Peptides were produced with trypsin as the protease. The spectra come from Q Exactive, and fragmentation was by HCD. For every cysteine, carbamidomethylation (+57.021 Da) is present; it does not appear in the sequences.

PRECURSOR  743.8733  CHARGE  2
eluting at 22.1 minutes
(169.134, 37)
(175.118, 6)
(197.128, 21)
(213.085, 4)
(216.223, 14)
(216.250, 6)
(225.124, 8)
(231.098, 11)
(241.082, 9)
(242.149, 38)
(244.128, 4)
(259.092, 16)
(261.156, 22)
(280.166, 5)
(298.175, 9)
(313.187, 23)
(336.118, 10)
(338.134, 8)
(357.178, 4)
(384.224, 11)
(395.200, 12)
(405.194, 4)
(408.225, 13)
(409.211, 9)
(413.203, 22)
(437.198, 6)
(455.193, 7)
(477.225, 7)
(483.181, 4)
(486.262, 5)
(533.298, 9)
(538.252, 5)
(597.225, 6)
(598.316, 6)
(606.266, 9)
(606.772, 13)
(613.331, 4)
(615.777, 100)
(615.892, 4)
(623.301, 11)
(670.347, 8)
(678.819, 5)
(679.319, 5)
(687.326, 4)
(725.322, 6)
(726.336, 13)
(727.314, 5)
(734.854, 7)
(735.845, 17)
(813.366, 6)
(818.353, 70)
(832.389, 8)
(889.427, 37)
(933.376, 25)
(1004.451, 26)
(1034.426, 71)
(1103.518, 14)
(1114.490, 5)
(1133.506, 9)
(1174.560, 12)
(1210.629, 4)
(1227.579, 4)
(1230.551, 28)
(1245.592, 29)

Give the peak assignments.
b2: 242.149
y8: 889.427
y12: 1245.592
y9: 1004.451
b3: 313.187
y2-H2O: 259.092
y10: 1103.518
y11: 1174.560
b4: 384.224
y12²⁺: 623.301
y4: 533.298
b2-NH3: 225.124
b13²⁺: 670.347
precursor-H2O²⁺: 734.854
b6: 598.316
y13-NH3²⁺ 13C: 679.319
y13-NH3²⁺: 678.819
y13²⁺: 687.326
y3: 405.194
y12-H2O: 1227.579
int(AAVD): 357.178
b12: 1210.629

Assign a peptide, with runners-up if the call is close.
LQAAVDGPSDKKEE (confidence 99%)
Looks chimeric with: EEPVTDPDESENK (2+), giving y2 261.156, y7 818.353, y8 933.376, y9 1034.426, y11 1230.551